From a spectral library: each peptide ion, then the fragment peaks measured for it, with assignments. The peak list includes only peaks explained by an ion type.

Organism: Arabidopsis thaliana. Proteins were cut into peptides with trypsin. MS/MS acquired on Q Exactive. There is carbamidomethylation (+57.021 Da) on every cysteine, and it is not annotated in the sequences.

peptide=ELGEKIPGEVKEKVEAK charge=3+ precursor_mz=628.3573
383.191 (0.056) <internal PGEV>;
416.255 (0.121) <y7++>;
428.246 (0.206) <y4-H2O>;
465.785 (0.188) <y8++>;
511.289 (0.053) <internal PGEVK>;
539.285 (0.056) <b5-H2O>;
574.359 (0.070) <y5>;
585.341 (0.226) <y16+++>;
598.341 (0.090) <y11-H2O++>;
607.345 (0.625) <y11++>;
622.353 (1.000) <p-H2O+++>;
652.366 (0.244) <b6-H2O>;
663.882 (0.130) <y12++>;
670.376 (0.150) <b6>;
685.381 (0.055) <y6-H2O>;
703.404 (0.231) <y6>;
727.932 (0.106) <y13++>;
820.967 (0.344) <y15++>;
824.449 (0.065) <b8>;
831.493 (0.147) <y7>;
935.485 (0.071) <b9-H2O>;
953.499 (0.072) <b9>;
1213.685 (0.667) <y11>
Conf.: near certain

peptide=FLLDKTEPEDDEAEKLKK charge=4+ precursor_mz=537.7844
434.561 (0.124) <y11+++>;
480.771 (0.073) <y8++>;
553.952 (0.151) <y14+++>;
592.294 (0.271) <y15+++>;
593.801 (0.099) <y10-H2O++>;
602.808 (0.085) <y10++>;
629.991 (0.823) <y16+++>;
642.331 (0.244) <y11-H2O++>;
651.334 (1.000) <y11++>;
667.677 (0.255) <y17+++>;
706.850 (0.201) <y12-H2O++>;
716.464 (0.198) <y6>;
757.377 (0.085) <y13-H2O++>;
766.380 (0.289) <y13++>;
830.423 (0.255) <y14++>;
845.510 (0.133) <y7>;
887.939 (0.133) <y15++>;
888.442 (0.177) <y15++ isotope>;
928.444 (0.108) <b16-H2O++>;
1075.561 (0.227) <y9>;
1301.661 (0.378) <y11>
Conf.: near certain